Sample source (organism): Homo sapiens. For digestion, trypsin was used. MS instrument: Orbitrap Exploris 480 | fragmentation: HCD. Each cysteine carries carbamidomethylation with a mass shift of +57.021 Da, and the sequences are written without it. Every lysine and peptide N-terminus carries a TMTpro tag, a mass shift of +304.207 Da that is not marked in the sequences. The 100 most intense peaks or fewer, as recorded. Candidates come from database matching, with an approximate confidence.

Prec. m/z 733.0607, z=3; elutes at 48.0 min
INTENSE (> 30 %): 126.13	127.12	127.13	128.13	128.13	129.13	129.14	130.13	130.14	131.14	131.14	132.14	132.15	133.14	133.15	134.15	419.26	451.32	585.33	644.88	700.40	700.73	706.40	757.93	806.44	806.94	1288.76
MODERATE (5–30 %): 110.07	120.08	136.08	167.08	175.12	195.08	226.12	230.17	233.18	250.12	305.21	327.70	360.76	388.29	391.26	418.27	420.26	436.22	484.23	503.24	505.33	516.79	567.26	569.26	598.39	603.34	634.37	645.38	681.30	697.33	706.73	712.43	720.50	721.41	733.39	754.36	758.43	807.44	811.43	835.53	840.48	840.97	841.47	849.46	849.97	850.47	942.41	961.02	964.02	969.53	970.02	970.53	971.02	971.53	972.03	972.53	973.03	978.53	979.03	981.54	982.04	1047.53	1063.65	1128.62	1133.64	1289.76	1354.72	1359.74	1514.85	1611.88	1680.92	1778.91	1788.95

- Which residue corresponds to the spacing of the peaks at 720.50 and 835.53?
  Taking the difference yields 115.03, in agreement with aspartate (D), residue mass 115.03.

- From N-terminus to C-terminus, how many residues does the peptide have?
  The peptide is 13 residues long.

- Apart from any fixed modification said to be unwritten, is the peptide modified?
  Yes, the peptide carries phosphorylation on S3.

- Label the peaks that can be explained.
  175.12 y1 +R | 720.50 y3 +IK | 360.76 y3^2 | 835.53 y4 +D | 418.27 y4^2 | 1063.65 y6 +LD | 1288.76 y8 +PQ | 644.88 y8^2 | 1514.85 y10 +PE | 757.93 y10^2 | 1778.91 y12 +PS[Phospho] | 419.26 b1 +N | 1680.92 y12-H3PO4 | 840.97 y12-H3PO4^2 | 585.33 b3-H3PO4 | 811.43 b5-H3PO4 | 391.26 a1 | 700.40 p-H3PO4^3 | 226.12 int(PQ) | 569.26 int(PQLDD) | 305.21 whole tag | 126.13 reporter ion | 127.12 reporter ion | 127.13 reporter ion | 128.13 reporter ion | 128.13 reporter ion | 129.13 reporter ion | 129.14 reporter ion | 130.13 reporter ion | 130.14 reporter ion | 131.14 reporter ion | 131.14 reporter ion | 132.14 reporter ion | 132.15 reporter ion | 133.14 reporter ion | 133.15 reporter ion | 134.15 reporter ion | 420.26 b1 iso1 | 645.38 y8^2 iso1 | 700.73 p-H3PO4^3 iso1 | 758.43 y10^2 iso1 | 841.47 y12-H3PO4^2 iso1 | 1289.76 y8 iso1

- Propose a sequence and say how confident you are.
  NPS[Phospho]PEPQLDDIKR, probability 90%

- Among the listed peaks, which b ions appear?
  b1.

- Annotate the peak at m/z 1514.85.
  m/z 1514.85 represents y10, namely the last 10 residues (PEPQLDDIKR), charge 1+.

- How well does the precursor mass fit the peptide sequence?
  Theoretical m/z = 733.0552, thus error = +7.5 ppm.

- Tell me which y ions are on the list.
  y1, y3, y4, y6, y8, y10 and y12.